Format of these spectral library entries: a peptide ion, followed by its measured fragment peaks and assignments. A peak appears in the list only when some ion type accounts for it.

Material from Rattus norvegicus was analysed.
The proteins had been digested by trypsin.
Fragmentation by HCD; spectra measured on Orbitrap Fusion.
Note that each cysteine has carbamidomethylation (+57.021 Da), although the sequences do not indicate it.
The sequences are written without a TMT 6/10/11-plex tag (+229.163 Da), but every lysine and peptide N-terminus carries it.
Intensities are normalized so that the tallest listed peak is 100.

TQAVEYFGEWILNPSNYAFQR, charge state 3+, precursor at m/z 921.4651
[120.08, 35%] imm. F
[136.08, 23%] imm. Y
[159.09, 100%] imm. W
[175.12, 15%] y1
[212.10, 7%] int. NP
[228.13, 5%] int. LN
[230.17, 80%] whole tag
[286.15, 9%] y2-NH3
[299.14, 7%] int. NPS
[331.22, 10%] b1
[459.28, 12%] b2
[530.32, 30%] b3
[601.39, 6%] a4
[629.38, 21%] b4
[684.35, 9%] y5
[758.43, 78%] b5
[965.45, 7%] y8-NH3
[982.48, 32%] y8
[1096.52, 10%] y9
[1125.57, 8%] b8
[1209.60, 15%] y10
[1226.63, 10%] a9
[1254.62, 27%] b9
Est. probability: 99%

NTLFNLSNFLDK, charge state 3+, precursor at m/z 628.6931
[120.08, 49%] imm. F
[200.14, 5%] int. NL-CO
[202.08, 6%] int. SN
[228.13, 3%] int. NL
[230.17, 28%] whole tag
[234.12, 8%] int. FN-CO
[262.12, 16%] int. FN
[344.21, 10%] b1
[349.15, 4%] int. SNF
[376.28, 66%] y1
[417.27, 7%] a2
[427.25, 4%] b2-H2O
[445.26, 45%] b2
[473.29, 2%] y2-H2O
[491.30, 76%] y2
[530.35, 11%] a3
[540.34, 6%] b3-H2O
[558.35, 85%] b3
[604.39, 57%] y3
[677.42, 10%] a4
[705.41, 63%] b4
[751.46, 19%] y4
[791.46, 10%] a5
[802.43, 2%] b5-NH3
[819.46, 100%] b5
[848.47, 4%] y5-NH3
[865.50, 13%] y5
[904.55, 4%] a6
[932.54, 12%] b6
[935.50, 5%] y6-NH3
[952.53, 10%] y6
[1001.56, 10%] b7-H2O
[1019.57, 7%] b7
[1115.60, 2%] b8-H2O
[1116.59, 2%] b8-NH3
[1133.62, 9%] b8
Est. probability: 99%

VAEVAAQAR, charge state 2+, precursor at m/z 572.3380
[158.09, 18%] y1-NH3
[175.12, 43%] y1
[200.10, 7%] int. AQ
[201.09, 8%] int. AE
[229.13, 11%] y2-NH3
[230.17, 100%] whole tag
[246.16, 8%] y2
[271.14, 8%] int. AAQ
[300.16, 12%] int. AEV
[301.24, 32%] a1
[329.24, 27%] b1
[357.19, 7%] y3-NH3
[371.19, 10%] int. AEVA
[400.28, 19%] b2
[428.23, 4%] y4-NH3
[445.25, 7%] y4
[499.26, 4%] y5-NH3
[501.32, 9%] a3
[516.29, 13%] y5
[529.32, 66%] b3
[600.39, 7%] a4
[615.36, 34%] y6
[628.39, 60%] b4
[671.43, 4%] a5
[699.42, 67%] b5
[744.40, 13%] y7
[770.46, 36%] b6
[815.44, 58%] y8
[898.52, 12%] b7
Est. probability: 99%

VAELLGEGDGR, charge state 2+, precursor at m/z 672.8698
[158.09, 13%] y1-NH3
[173.09, 4%] int. AE-CO
[175.12, 12%] y1
[201.09, 4%] int. AE
[215.11, 9%] y2-NH3
[230.17, 63%] whole tag
[232.14, 100%] y2
[244.09, 3%] int. GEG
[300.16, 3%] int. LGE
[301.24, 24%] a1
[314.17, 5%] int. AEL
[329.24, 23%] b1
[330.14, 3%] y3-NH3
[359.12, 3%] int. GEGD
[372.28, 3%] a2
[387.16, 4%] y4-NH3
[400.28, 15%] b2
[404.19, 18%] y4
[501.32, 8%] a3
[529.32, 50%] b3
[573.23, 8%] y6-NH3
[590.25, 9%] y6
[614.41, 8%] a4
[642.40, 42%] b4
[663.86, 3%] precursor-H2O++
[686.31, 3%] y7-NH3
[703.34, 7%] y7
[727.49, 3%] a5
[755.49, 15%] b5
[812.51, 12%] b6
[816.42, 14%] y8
[913.56, 4%] a7
[941.55, 6%] b7
[945.46, 8%] y9
[998.57, 3%] b8
[1016.50, 27%] y10
[1113.60, 12%] b9
Est. probability: 99%